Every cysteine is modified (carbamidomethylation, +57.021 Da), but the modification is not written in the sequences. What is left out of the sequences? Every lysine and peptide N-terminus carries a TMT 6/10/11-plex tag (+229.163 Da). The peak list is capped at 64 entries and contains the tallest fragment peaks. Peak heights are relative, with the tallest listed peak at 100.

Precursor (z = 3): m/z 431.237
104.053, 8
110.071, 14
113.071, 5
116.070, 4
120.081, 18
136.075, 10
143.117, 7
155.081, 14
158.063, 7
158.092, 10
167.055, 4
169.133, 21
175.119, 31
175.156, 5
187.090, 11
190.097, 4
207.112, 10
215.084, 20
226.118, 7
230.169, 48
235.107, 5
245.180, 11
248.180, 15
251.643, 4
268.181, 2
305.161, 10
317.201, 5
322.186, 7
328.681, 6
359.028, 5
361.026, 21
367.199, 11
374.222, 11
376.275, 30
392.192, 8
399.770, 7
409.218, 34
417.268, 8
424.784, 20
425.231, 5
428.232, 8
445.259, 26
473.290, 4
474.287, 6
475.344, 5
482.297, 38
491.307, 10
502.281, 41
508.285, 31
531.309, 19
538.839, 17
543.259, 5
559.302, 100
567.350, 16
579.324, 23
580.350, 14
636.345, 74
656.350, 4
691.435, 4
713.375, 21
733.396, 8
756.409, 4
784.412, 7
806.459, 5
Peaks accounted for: 175.119 (y1+) | 322.186 (y2+) | 409.218 (y3+) | 508.285 (y4+) | 579.324 (y5+) | 636.345 (y6+) | 733.396 (y7+) | 367.199 (y7++) | 317.201 (b1+) | 374.222 (b2+) | 445.259 (b3+) | 502.281 (b4+) | 559.302 (b5+) | 656.350 (b6+) | 713.375 (b7+) | 784.412 (b8+) | 158.092 (y1-NH3+) | 305.161 (y2-NH3+) | 392.192 (y3-NH3+) | 417.268 (a3+) | 474.287 (a4+) | 531.309 (a5+) | 425.231 (precursor-H2O+++) | 155.081 (int GP) | 207.112 (int SF-CO) | 226.118 (int PGA) | 235.107 (int SF) | 120.081 (F immonium) | 230.169 (whole tag)
Candidate: SGAGGPGAVSFR
Probability correct: 0.99
Other possibilities: n/a
Modified residues: only the fixed ones
Species: Qipengyuania flava
Residues the ladder does not order: none

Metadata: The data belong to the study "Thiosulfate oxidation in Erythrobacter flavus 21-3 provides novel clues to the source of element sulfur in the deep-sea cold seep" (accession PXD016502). The sample material stems from Qipengyuania flava. Protease for the digest: trypsin. Note that the data were acquired on Q Exactive Plus with HCD fragmentation.